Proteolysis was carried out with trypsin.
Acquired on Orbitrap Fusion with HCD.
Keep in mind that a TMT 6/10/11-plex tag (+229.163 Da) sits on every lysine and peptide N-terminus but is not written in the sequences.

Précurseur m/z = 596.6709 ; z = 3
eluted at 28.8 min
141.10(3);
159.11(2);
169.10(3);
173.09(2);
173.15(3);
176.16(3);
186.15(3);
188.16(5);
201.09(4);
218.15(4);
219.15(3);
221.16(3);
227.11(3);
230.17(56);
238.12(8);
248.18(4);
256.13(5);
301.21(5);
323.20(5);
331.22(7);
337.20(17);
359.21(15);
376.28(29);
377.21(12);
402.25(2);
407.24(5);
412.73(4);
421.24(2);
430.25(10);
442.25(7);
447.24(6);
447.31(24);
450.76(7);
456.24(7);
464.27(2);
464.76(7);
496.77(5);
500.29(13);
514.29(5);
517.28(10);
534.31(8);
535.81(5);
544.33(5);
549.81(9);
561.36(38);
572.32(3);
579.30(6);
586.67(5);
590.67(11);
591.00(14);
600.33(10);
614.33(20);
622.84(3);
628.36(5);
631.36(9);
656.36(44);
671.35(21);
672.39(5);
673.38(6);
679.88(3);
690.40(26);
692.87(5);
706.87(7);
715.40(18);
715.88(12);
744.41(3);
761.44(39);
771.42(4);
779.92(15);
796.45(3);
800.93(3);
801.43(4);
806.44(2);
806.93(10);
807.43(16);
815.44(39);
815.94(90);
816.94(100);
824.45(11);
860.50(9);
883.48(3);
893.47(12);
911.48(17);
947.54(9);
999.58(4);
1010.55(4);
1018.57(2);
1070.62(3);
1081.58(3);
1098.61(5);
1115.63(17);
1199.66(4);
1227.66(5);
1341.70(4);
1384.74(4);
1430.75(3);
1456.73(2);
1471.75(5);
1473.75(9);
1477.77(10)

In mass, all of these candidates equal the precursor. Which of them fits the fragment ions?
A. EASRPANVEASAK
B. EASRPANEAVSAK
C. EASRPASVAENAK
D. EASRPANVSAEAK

C; EASRPASVAENAK. Count the b and y ions that match: 16 for A, 16 for B, 26 for C and 16 for D.

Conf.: very high
Interpreted peaks:
376.28 → y1+
447.31 → y2+
561.36 → y3+
690.40 → y4+
761.44 → y5+
860.50 → y6+
947.54 → y7+
1018.57 → y8+
1115.63 → y9+
679.88 → y11++
715.40 → y12++
359.21 → b1+
430.25 → b2+
517.28 → b3+
673.38 → b4+
337.20 → b4++
421.24 → b6++
464.76 → b7++
514.29 → b8++
1098.61 → b9+
549.81 → b9++
1227.66 → b10+
614.33 → b10++
1341.70 → b11+
671.35 → b11++
706.87 → b12++
544.33 → y3-NH3+
672.39 → y4-H2O+
744.41 → y5-NH3+
656.36 → b4-NH3+
377.21 → b5-NH3++
824.45 → b6-NH3+
412.73 → b6-NH3++
911.48 → b7-NH3+
456.24 → b7-NH3++
1010.55 → b8-NH3+
1081.58 → b9-NH3+
331.22 → a1+
402.25 → a2+
1070.62 → a9+
1199.66 → a10+
590.67 → precursor-H2O+++
591.00 → precursor-NH3+++
141.10 → int PA-CO
169.10 → int PA
173.09 → int AE-CO
201.09 → int AE
238.12 → int PAS-H2O
256.13 → int PAS
230.17 → tag ion